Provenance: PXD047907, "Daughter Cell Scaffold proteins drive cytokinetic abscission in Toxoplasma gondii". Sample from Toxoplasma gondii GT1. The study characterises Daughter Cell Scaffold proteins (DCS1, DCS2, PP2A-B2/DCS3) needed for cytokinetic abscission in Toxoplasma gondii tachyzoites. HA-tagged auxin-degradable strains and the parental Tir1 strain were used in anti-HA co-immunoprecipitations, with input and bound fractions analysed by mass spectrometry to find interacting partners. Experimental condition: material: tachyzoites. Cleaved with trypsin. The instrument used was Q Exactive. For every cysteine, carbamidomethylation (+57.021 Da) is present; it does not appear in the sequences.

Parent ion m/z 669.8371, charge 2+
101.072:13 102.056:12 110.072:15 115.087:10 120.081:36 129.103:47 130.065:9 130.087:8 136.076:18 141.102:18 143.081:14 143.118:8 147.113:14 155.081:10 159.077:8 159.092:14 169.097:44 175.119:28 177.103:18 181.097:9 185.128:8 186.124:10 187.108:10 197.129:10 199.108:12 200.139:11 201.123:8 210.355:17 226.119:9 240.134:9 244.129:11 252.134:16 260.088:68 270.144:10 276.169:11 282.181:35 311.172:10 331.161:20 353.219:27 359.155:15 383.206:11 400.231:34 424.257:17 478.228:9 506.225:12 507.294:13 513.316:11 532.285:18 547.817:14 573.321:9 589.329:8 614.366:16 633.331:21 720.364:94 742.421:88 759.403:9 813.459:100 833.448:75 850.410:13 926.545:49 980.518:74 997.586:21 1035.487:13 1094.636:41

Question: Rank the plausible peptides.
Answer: SGDVFLSTAQSAR [almost certain, 99%]

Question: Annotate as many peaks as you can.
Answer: imm. Q 101.072 | imm. F 120.081 | y1 175.119 | b3 260.088 | a4 331.161 | b4 359.155 | a5 478.228 | b5 506.225 | y5 532.285 | y6 633.331 | y7 720.364 | y8 833.448 | y9 980.518

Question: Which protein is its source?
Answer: Histone lysine demethylase JMJD6a (TGGT1_261260B, S7WE60), residues 104 to 116.